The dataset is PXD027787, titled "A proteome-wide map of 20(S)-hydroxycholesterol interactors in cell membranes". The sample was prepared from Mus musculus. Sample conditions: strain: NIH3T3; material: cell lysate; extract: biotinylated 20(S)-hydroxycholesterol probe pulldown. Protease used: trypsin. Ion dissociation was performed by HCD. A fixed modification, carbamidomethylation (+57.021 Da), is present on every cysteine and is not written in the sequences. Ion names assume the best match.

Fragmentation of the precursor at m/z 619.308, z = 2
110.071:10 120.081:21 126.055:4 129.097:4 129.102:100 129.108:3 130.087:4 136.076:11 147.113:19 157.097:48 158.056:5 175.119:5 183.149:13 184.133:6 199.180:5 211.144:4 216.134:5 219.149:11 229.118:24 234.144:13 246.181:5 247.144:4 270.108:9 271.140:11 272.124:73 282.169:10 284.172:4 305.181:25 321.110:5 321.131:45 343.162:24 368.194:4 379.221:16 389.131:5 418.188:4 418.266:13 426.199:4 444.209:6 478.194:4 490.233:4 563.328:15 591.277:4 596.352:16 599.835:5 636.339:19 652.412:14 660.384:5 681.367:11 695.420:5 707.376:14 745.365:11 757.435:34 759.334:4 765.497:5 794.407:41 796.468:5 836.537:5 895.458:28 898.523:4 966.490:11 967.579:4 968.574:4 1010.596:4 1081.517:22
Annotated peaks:
m/z 147.11: y1
m/z 234.14: y2
m/z 305.18: y3
m/z 418.27: y4
m/z 636.34: y6
m/z 707.38: y7
m/z 794.41: y8
m/z 895.46: y9
m/z 966.49: y10
m/z 1081.52: y11
m/z 157.10: b1
m/z 272.12: b2
m/z 343.16: b3
m/z 444.21: b4
m/z 130.09: y1-NH3
m/z 216.13: y2-H2O
m/z 426.20: b4-H2O
m/z 129.10: a1
Proposed peptide: [Carbamyl]-IDATSASMLASK
Conf.: very likely
Other possibilities: none close
Modified residues: carbamylation on the N-terminus | Molecular formula: C50H88N14O20S | Calculated monoisotopic mass: 1236.6020 Da | Matched intensity: 53% | Taxon: Mus musculus